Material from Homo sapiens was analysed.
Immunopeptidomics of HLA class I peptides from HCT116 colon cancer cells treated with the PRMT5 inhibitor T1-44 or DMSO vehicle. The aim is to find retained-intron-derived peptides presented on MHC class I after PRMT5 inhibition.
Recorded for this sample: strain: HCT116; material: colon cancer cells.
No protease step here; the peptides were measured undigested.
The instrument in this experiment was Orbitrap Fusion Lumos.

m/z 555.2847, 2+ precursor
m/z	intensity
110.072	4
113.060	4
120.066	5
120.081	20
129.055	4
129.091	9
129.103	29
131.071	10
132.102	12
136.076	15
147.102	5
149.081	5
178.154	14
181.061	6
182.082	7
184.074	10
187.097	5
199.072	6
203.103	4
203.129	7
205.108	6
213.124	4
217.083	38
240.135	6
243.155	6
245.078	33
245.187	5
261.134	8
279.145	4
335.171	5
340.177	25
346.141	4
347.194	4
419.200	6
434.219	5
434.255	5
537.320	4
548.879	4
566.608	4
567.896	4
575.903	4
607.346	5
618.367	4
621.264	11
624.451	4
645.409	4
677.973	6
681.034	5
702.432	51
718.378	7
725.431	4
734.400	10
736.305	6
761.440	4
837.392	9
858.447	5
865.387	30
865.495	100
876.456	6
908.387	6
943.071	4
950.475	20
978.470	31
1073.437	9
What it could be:
1) DEYGRPFLI, high
Share of listed intensity explained: 54%
Species: Homo sapiens
Measured neutral mass: 1108.555 Da
Residues whose order the peaks leave open: D1-E2, P6-F7
Interpreted peaks: 120.081 (immonium F), 132.102 (y1), 136.076 (immonium Y), 217.083 (a2), 245.078 (b2), 245.187 (y2), 621.264 (b5), 645.409 (y5), 702.432 (y6), 837.392 (a7), 865.387 (b7), 865.495 (y7), 950.475 (a8), 978.470 (b8)